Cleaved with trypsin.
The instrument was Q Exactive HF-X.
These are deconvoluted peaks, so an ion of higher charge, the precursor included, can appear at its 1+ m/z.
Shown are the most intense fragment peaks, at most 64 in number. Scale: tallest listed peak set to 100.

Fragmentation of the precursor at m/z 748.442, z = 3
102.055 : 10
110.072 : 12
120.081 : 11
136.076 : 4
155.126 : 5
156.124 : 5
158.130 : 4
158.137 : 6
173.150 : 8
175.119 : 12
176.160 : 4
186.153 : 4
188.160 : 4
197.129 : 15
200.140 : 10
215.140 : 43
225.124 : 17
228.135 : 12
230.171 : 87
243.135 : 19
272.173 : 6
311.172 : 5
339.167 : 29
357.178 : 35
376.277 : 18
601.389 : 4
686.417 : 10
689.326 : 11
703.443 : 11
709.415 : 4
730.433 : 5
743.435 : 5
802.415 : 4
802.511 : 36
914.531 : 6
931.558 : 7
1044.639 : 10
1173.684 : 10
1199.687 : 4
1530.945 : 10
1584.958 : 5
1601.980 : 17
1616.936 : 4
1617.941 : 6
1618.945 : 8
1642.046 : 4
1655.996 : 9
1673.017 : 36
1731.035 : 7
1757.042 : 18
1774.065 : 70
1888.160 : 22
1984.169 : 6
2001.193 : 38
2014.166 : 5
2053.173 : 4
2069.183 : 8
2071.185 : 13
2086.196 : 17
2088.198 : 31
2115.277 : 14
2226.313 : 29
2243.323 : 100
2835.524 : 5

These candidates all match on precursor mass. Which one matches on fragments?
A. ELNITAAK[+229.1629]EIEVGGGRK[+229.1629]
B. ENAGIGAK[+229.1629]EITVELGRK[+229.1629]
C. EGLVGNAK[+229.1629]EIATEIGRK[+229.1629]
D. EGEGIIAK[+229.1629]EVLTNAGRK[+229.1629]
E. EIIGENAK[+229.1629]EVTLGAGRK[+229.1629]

A (ELNITAAK[+229.1629]EIEVGGGRK[+229.1629]). In terms of matched b and y ions, the counts are 14 for A, 1 for B, 1 for C, 1 for D and 3 for E.

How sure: 0.99
Ions assigned: 102.06 (a1); 200.14 (internal LN-CO); 215.14 (a2); 225.12 (b2-H2O); 228.14 (internal LN); 230.17 (whole tag); 243.14 (b2); 339.17 (b3-H2O); 357.18 (b3); 376.28 (y1); 601.39 (internal TAAK[+229.1629]); 686.42 (y5-NH3); 703.44 (y5); 802.51 (y6); 914.53 (y7-NH3); 931.56 (y7); 1044.64 (y8); 1173.68 (y9); 1199.69 (b9); 1530.95 (y10); 1584.96 (y11-NH3); 1601.98 (y11); 1656.00 (y12-NH3); 1673.02 (y12); 1757.04 (y13-NH3); 1774.07 (y13); 1984.17 (y15-NH3); 2001.19 (y15); 2243.32 (p)